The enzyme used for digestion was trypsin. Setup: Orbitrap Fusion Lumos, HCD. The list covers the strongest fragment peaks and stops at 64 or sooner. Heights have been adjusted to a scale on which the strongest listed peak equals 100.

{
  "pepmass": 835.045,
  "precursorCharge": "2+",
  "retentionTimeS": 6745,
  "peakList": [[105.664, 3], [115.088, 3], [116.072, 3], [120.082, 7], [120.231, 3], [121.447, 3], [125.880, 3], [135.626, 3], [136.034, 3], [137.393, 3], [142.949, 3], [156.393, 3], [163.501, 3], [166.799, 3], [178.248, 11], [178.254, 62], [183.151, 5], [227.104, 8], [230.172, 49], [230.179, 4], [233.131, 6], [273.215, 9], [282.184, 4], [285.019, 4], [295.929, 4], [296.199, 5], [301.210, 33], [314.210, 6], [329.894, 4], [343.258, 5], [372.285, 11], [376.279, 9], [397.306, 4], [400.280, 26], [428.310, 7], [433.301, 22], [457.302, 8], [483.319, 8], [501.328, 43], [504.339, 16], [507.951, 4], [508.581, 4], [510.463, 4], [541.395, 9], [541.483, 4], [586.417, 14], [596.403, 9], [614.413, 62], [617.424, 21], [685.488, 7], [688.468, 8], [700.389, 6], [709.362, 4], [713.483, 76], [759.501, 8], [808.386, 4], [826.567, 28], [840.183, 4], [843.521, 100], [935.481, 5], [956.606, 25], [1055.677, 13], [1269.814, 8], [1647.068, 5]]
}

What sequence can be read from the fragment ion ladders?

Neutral mass 1668.075 Da (precursor m/z 835.045, 2+).

In the y series, reading runs from the C-terminus and begins at water plus a proton (19.018):
y1 376.279: +357.261 = K(+229.16)
y2 433.301: +57.022 = G
y3 504.339: +71.038 = A
y4 617.424: +113.085 = L/I
y6 843.521: +226.097 = a gap consistent with E + P
y7 956.606: +113.085 = L/I
y8 1055.677: +99.071 = V
y10 1269.814: +214.137 = a gap consistent with L/I + T
The last y ion falls 399.27 short of MH+, which corresponds to a gap consistent with A + V, or G + L/I, after taking off the terminal +229.16

b ladder, starting at 1.007 for a proton, read from the N-terminus:
b1 301.210: +300.203 = A with the terminal +229.16
b2 400.280: +99.070 = V
b3 501.328: +101.048 = T
b4 614.413: +113.085 = L/I
b5 713.483: +99.070 = V
b6 826.567: +113.084 = L/I

Sequence with mass gaps: [TMT6plex]-AVTLVL[226.097]LAGK[TMT6plex]. Any L could be I.

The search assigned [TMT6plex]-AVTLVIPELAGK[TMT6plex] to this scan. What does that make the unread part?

Gap 226.097 -> PE (226.095)
Its calculated mass is 1668.059 Da, and the precursor gives 1668.075.

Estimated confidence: 0.99
Peaks accounted for: y6 843.521, b5 713.483, b4 614.413, cleaved tag 230.172, b3 501.328, b1 301.210, b6 826.567, b2 400.280, y7 956.606, y2 433.301, y4 617.424, y3 504.339, a4 586.417, y8 1055.677, a2 372.285, y1 376.279, b4-H2O 596.403, a1 273.215, y10 1269.814, b3-H2O 483.319, int PE 227.104, a5 685.488, int VTL 314.210, int VTL-H2O 296.199